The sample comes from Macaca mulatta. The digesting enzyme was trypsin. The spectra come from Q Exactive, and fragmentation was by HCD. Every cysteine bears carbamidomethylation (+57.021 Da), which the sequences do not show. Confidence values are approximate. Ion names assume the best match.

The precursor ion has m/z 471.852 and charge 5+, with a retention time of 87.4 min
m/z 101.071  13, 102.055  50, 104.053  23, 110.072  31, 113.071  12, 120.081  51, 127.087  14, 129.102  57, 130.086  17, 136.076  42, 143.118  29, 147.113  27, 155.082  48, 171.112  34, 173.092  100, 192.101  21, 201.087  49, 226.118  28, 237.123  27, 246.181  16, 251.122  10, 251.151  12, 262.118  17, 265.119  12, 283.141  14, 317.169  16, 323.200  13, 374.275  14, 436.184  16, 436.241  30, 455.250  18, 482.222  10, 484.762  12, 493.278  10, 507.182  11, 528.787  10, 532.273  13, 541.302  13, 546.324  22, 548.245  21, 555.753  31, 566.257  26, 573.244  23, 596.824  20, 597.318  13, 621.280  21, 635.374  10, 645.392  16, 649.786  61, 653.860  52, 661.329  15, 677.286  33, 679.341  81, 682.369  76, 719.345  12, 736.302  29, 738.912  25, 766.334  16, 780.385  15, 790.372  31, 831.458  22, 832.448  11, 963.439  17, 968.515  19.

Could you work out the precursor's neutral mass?
With 1.00728 as the proton mass, (m/z − 1.00728) × 5 = 2354.224 Da.

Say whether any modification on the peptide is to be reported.
The answer is no.

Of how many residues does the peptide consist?
22 residues long.

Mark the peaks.
y1 +K 147.113; y2 +V 246.181; y3 +K 374.275; y5 +GD 546.324; y6 +V 645.392; y6++ 323.200; y8 +AD 831.458; y9 +H 968.515; y9++ 484.762; y10++ +L 541.302; y12++ +PQ 653.860; y12+++ 436.241; y13++ +G 682.369; y13+++ 455.250; y14++ +L 738.912; b2 +AE 201.087; b7 766.334; b19+++ 661.329; y1-H2O 129.102; y1-NH3 130.086; y11-NH3++ 596.824; a2 173.092; GPQ internal 283.141; Imm-Q 101.071; Imm-E 102.055; Imm-H 110.072

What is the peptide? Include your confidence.
AEEEHLGILGPQLHADVGDKVK [near certain, 99%]